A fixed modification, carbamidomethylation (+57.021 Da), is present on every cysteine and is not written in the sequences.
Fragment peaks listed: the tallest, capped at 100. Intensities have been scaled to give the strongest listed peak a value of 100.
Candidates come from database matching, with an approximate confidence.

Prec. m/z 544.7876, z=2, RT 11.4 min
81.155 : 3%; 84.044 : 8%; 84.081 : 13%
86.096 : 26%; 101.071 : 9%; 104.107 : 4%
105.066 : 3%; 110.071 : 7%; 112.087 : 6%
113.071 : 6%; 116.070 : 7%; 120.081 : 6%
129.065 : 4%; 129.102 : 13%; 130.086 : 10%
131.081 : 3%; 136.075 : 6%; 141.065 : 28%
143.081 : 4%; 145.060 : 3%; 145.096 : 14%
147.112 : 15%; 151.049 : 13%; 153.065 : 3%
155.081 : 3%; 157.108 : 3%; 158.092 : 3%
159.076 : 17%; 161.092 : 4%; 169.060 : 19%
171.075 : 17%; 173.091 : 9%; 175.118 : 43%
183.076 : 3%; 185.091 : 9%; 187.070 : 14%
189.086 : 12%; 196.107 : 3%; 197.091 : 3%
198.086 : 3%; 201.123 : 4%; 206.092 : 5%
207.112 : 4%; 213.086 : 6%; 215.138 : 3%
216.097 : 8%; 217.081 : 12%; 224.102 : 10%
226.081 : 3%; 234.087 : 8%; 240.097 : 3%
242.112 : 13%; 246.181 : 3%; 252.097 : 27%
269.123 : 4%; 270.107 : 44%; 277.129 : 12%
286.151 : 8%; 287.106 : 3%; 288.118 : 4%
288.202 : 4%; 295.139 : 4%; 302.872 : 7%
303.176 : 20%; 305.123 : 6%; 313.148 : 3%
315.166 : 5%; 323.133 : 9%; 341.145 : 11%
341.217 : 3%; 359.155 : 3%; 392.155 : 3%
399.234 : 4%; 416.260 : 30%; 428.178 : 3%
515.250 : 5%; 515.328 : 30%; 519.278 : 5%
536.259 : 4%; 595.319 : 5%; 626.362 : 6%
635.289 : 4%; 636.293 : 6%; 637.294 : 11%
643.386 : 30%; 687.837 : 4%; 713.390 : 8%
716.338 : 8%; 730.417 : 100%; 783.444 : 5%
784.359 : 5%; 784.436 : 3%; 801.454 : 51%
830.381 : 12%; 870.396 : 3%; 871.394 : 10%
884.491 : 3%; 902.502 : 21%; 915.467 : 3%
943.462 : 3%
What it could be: {"[+42.0106]-GSTASQVLQR": "85%"}
PTMs: acetylation on the N-terminus
Formula: C44H77N15O17
Theoretical neutral mass: 1087.5622 Da
Explained intensity: 59%
Bond coverage: 8 of 9
Source protein: Solute carrier family 25 member 3 (Slc25a3, Q8VEM8)
Location: 291-300
Neutral mass: 1087.561 Da
Order not shown by the fragments: G1-S2
Interpreted peaks: 730.417 y6+, 801.454 y7+, 270.107 b3-H2O+, 175.118 y1+, 515.328 y4+, 416.260 y3+, 643.386 y5+, 86.096 imm L/I, 902.502 y8+, 303.176 y2+, 169.060 b2-H2O+, 159.076 a2+, 171.075 int ST-H2O, 145.096 int TA-CO, 187.070 b2+, 189.086 int ST, 341.145 b4-H2O+, 101.071 imm Q, 173.091 int TA, 713.390 y6-NH3+, 216.097 int SQ, 286.151 y2-NH3+, 84.044 imm Q-NH3, 112.087 imm R-NH3, 626.362 y5-NH3+, 315.166 int SQV, 783.444 y7-H2O+, 288.118 b3+, 161.092 int ST-CO, 399.234 y3-NH3+, 157.108 y1-H2O+, 359.155 b4+, 428.178 b5-H2O+, 198.086 int SQ-H2O, 341.217 int QVL, 158.092 y1-NH3+, 155.081 int TA-H2O, 884.491 y8-H2O+

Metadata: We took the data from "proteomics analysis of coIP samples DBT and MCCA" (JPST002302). Species: Mus musculus. Proteins were subjected to digestion with trypsin. Acquired on Q Exactive with HCD.